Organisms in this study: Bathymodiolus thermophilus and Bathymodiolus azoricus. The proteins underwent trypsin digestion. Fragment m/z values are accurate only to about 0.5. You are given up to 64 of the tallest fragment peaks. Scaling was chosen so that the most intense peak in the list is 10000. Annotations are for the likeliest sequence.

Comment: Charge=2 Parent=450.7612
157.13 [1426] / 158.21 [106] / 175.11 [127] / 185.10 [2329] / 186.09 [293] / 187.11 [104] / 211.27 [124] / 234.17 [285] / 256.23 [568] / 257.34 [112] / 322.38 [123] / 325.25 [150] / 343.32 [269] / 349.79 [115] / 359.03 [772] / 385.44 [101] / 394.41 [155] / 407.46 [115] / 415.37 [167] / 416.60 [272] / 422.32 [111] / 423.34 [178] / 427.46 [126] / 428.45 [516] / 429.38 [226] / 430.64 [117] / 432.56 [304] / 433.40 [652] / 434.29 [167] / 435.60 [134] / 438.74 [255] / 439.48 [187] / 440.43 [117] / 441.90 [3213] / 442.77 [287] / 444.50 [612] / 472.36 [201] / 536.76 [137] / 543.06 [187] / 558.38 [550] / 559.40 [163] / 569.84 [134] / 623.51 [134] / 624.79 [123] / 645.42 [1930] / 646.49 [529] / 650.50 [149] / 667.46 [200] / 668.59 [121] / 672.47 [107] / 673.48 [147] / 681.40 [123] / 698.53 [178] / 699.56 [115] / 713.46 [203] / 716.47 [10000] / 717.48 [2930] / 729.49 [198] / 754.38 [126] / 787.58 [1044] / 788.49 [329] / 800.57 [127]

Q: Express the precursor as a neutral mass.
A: Subtract 1.00728 from the m/z and multiply the result by 2: 899.508 Da.

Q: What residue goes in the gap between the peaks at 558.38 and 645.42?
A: The gap amounts to 87.04; the matching residue is serine (S) at residue mass 87.03.

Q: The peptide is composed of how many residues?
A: Residue count: 9.

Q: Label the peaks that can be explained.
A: y2+ = 234.17 | y5+ = 558.38 | y6+ = 645.42 | y7+ = 716.47 | y8+ = 787.58 | b2+ = 185.10 | b3+ = 256.23 | b4+ = 343.32 | a2+ = 157.13 | prec-H2O++ = 441.90 | y5+ isotope = 559.40 | y6+ isotope = 646.49 | y7+ isotope = 717.48 | y8+ isotope = 788.49

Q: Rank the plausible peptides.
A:
* LAASNPLSK (very high, 99%)

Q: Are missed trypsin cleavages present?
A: No site was missed.

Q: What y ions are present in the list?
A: y2, y5, y6, y7 and y8.

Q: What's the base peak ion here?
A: The ion at m/z 716.47 is y7+, corresponding to the last 7 residues (ASNPLSK), charge 1+.